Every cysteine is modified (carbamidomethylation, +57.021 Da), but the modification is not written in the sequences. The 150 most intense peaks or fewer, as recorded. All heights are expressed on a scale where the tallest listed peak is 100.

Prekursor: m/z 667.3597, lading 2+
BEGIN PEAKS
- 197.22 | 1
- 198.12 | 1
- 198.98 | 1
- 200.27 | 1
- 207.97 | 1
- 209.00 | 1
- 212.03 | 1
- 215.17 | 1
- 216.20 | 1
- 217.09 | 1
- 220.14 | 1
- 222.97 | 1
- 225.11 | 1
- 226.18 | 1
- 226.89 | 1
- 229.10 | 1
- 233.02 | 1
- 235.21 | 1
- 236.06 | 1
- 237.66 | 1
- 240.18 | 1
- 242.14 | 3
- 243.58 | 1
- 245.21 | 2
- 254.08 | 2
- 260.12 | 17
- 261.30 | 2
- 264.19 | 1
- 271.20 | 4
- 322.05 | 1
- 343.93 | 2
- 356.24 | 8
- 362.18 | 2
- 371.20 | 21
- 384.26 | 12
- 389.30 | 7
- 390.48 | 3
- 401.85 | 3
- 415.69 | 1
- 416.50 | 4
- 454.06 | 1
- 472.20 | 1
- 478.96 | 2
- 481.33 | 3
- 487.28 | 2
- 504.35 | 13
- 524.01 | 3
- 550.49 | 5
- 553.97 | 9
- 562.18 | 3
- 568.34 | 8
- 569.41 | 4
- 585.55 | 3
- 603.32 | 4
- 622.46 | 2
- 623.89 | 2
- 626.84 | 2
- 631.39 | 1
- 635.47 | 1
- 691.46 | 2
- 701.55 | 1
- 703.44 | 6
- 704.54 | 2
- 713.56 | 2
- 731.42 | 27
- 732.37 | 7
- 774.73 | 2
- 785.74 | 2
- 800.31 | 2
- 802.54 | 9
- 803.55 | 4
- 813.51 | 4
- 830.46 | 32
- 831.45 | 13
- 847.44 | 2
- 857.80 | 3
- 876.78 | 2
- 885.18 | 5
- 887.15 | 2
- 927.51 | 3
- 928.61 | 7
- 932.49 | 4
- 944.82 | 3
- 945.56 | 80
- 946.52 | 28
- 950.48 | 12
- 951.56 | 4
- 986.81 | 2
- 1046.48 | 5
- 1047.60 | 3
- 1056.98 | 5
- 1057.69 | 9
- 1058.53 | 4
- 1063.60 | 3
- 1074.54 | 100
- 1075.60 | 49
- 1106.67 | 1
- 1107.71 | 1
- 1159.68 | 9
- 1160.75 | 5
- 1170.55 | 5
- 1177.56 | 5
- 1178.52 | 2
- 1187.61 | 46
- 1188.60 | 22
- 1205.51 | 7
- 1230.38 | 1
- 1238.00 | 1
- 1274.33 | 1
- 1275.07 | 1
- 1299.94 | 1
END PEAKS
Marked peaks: y2-H2O at 242.14, y2 at 260.12, b2 at 271.20, a3 at 356.24, y3-H2O at 371.20, b3 at 384.26, y3 at 389.30, b4 at 481.33, y4 at 504.35, b5 at 568.34, y5 at 603.32, a6 at 703.44, b6 at 731.42, b6 iso1 at 732.37, a7 at 802.54, b7-NH3 at 813.51, b7 at 830.46, b7 iso1 at 831.45, b8-H2O at 927.51, b8-NH3 at 928.61, y8-H2O at 932.49, b8 at 945.56, b8 iso1 at 946.52, y8 at 950.48, y8 iso1 at 951.56, y9 at 1063.60, b9 at 1074.54, b9 iso1 at 1075.60, y10-H2O or a10 at 1159.68, b10-NH3 at 1170.55, y10 at 1177.56, y10 iso1 at 1178.52, b10 at 1187.61, b10 iso1 at 1188.60
Candidates:
1. RNLPSYVDELK	very strong
Modifications: none
Chemical formula: C59H96N16O19
Calculated monoisotopic mass: 1332.7038 Da
Precursor mass error: +0.8 ppm
Cleavages seen: 10 of 10
Protein match: 23S rRNA (guanosine(2553)-2'-O)-methyltransferase RlmP (rlmP, P94538)
Protein positions: 163-173
Protein's organism: Bacillus subtilis
Order taken from the database: none

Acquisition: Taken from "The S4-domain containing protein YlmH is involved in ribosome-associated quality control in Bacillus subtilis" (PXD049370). The origin of the sample is Bacillus subtilis subsp. subtilis str. 168. Sample conditions: strain: 168; material: cells; medium: LB; extract: anti-FLAG affinity pull-down, in-gel tryptic digest. Cleavage enzyme: trypsin. MS/MS acquired on Q Exactive Plus. The fragment scans are low resolution (about ±0.5 m/z).